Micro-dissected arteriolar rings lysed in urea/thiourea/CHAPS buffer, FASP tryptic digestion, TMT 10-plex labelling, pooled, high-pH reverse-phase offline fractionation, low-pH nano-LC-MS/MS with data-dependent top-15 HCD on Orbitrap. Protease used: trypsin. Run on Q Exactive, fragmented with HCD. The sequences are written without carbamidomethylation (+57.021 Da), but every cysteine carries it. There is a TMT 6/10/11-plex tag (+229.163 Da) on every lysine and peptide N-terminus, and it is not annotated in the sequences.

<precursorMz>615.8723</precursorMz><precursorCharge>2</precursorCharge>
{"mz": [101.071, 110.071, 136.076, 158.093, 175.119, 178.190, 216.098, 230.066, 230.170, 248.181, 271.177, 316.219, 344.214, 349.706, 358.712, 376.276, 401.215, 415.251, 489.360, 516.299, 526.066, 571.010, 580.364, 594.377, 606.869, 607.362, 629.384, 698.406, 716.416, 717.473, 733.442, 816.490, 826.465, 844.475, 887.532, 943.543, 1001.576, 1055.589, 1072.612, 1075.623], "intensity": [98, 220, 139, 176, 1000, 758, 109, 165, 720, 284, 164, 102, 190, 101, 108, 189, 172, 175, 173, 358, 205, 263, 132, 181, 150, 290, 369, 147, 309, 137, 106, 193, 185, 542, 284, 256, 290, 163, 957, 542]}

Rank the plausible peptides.
NATLSQVLR
Certainty: 99%

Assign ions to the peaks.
[(101.071, "immonium Q"), (158.093, "y1-NH3"), (175.119, "y1"), (216.098, "SQ internal"), (230.170, "cleaved tag"), (271.177, "y2-NH3"), (316.219, "a1"), (344.214, "b1"), (415.251, "b2"), (516.299, "b3"), (606.869, "precursor-H2O 2+"), (607.362, "precursor-NH3 2+"), (629.384, "b4"), (698.406, "b5-H2O"), (716.416, "b5"), (816.490, "y7"), (826.465, "b6-H2O"), (844.475, "b6"), (887.532, "y8"), (943.543, "b7")]

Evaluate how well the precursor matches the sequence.
The m/z calculates to 615.8720, so the error is +0.5 ppm.

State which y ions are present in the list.
y1, y7 and y8.

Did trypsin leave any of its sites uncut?
No.

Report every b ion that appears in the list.
b1, b2, b3, b4, b5, b6 and b7.